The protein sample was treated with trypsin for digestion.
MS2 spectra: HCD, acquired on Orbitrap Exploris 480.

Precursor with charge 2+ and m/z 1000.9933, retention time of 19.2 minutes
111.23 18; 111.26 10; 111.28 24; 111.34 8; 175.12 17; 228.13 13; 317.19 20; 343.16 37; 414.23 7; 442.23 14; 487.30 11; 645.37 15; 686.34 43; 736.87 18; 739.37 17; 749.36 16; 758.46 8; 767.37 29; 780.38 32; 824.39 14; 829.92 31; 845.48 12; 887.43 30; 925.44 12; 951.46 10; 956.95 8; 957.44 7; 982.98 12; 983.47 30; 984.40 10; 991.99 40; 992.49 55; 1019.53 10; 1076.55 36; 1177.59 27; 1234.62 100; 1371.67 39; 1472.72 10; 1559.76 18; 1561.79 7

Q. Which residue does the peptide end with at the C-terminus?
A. Arginine, written R.

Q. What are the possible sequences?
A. VQDVSTHGTGC(+71.04)SLSAAVAAR
Certainty: high, 90%

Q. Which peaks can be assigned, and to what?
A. 175.12 -> y1, 228.13 -> b2, 317.19 -> y3, 343.16 -> b3, 414.23 -> a4, 442.23 -> b4, 487.30 -> y5, 645.37 -> y7, 686.34 -> y14++, 736.87 -> y15++, 739.37 -> a7, 749.36 -> b7-H2O, 767.37 -> b7, 780.38 -> y16++, 824.39 -> b8, 829.92 -> y17++, 845.48 -> y9, 887.43 -> y18++, 925.44 -> b9, 951.46 -> y19++, 991.99 -> prec-H2O++, 992.49 -> prec-NH3++, 1019.53 -> y10, 1076.55 -> y11, 1177.59 -> y12, 1234.62 -> y13, 1371.67 -> y14, 1472.72 -> y15, 1559.76 -> y16